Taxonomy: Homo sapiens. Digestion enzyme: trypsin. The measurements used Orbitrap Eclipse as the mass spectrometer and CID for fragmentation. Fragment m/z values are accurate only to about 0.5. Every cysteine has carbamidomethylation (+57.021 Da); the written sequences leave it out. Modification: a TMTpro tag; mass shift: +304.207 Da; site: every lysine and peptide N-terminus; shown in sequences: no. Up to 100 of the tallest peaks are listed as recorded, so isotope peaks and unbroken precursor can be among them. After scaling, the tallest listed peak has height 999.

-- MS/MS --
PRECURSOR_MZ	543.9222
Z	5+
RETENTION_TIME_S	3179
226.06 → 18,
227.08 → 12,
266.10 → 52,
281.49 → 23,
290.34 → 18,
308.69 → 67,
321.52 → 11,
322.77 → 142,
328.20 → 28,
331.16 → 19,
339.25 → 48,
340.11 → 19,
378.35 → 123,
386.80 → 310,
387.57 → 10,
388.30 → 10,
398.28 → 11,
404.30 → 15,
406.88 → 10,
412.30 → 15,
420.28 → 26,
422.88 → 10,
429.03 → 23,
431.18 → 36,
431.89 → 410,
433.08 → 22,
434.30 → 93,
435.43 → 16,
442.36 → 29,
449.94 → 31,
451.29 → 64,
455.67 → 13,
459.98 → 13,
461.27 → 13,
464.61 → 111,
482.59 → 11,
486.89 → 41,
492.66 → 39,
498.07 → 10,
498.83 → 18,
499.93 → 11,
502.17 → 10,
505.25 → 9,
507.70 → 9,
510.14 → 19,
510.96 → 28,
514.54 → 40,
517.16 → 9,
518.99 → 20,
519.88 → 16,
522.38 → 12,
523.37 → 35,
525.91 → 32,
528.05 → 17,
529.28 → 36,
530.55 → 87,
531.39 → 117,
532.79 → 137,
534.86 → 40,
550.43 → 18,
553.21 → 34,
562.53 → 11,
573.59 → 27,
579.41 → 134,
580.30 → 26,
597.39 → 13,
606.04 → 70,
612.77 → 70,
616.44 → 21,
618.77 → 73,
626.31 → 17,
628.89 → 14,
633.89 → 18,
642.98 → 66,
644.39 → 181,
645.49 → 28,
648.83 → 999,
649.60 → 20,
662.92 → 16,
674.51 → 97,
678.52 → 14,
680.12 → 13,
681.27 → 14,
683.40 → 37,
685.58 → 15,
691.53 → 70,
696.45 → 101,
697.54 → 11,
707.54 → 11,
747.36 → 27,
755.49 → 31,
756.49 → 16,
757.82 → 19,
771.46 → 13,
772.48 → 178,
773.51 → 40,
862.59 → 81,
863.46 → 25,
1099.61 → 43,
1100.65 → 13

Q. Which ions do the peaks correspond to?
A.
322.77  b3^2
386.80  b4^2
431.89  y5^2
434.30  b1
435.43  b1 isotope
451.29  y1
531.39  b2
579.41  y2
580.30  y2 isotope
616.44  a3
644.39  b3
645.49  b3 isotope
648.83  y12^3
696.45  y7^2
755.49  b4-NH3
756.49  b4-NH3 isotope
772.48  b4
773.51  b4 isotope
862.59  y5
863.46  y5 isotope
1099.61  b7
1100.65  b7 isotope

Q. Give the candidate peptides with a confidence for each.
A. EPIQPETPQPKPSVQK - firm, 99%

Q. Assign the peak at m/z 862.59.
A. The peak at m/z 862.59 is assigned to y5, which represents the last 5 residues (PSVQK), charge 1+.

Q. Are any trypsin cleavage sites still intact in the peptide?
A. No site was missed.

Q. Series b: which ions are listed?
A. b1, b2, b3, b4 and b7.